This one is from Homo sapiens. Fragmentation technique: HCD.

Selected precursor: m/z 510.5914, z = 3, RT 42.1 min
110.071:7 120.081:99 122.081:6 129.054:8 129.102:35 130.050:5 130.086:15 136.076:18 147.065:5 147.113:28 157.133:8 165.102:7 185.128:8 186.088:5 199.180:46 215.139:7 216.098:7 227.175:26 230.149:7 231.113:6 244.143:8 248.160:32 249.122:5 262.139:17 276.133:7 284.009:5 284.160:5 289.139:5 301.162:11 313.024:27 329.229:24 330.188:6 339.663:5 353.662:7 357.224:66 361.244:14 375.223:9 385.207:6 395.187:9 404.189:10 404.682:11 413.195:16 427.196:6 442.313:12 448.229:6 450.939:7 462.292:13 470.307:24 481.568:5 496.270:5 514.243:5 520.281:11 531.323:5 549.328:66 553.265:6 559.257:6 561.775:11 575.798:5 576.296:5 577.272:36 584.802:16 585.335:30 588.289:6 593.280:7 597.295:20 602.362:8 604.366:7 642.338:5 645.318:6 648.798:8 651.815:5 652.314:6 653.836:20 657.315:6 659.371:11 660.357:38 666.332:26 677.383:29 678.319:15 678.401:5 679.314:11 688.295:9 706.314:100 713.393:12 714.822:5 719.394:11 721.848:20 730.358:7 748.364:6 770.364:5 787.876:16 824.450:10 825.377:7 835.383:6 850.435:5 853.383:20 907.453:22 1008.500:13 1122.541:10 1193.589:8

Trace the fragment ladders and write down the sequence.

The precursor at m/z 510.5914, charge 3+, has a neutral mass of 1528.752 Da.

The y ions, taken from the C-terminus, build up from water plus a proton (19.018):
y1 147.113: +128.095 = K
y2 248.160: +101.047 = T
y3 361.244: +113.084 = L/I
y4 462.292: +101.048 = T
y5 549.328: +87.036 = S
y6 677.383: +128.055 = Q
y7 824.450: +147.067 = F
Last y ion to MH+: 705.31 = a stretch of undetermined residues

b series, N-terminal residue first, counted from a proton (1.007):
b? 301.162: +300.155 = a stretch of undetermined residues
b? 448.229: +147.067 = F
b? 577.272: +129.043 = E
b? 706.314: +129.042 = E
b? 853.383: +147.069 = F

Result: (300.155 Da)FEEFQSTLTK, incomplete where a mass is shown. Read L as L or I.

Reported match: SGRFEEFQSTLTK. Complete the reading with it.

The gap of 300.155 is SGR, calculated 300.155.
Whole peptide: calculated 1528.752 Da, measured 1528.752.

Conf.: 99%
Peak identities: 120.081 = F immonium | 129.102 = y_1-H2O | 130.086 = y_1-NH3 | 147.113 = y_1 | 230.149 = y_2-H2O | 248.160 = y_2 | 289.139 = b_5^2 | 301.162 = b_3 | 330.188 = y_6-H2O^2 | 353.662 = b_6^2 | 361.244 = y_3 | 427.196 = b_7^2 | 448.229 = b_4 | 462.292 = y_4 | 549.328 = y_5 | 559.257 = b_5-H2O | 577.272 = b_5 | 659.371 = y_6-H2O | 660.357 = y_6-NH3 | 677.383 = y_6 | 678.319 = a_6 | 706.314 = b_6 | 824.450 = y_7 | 853.383 = b_7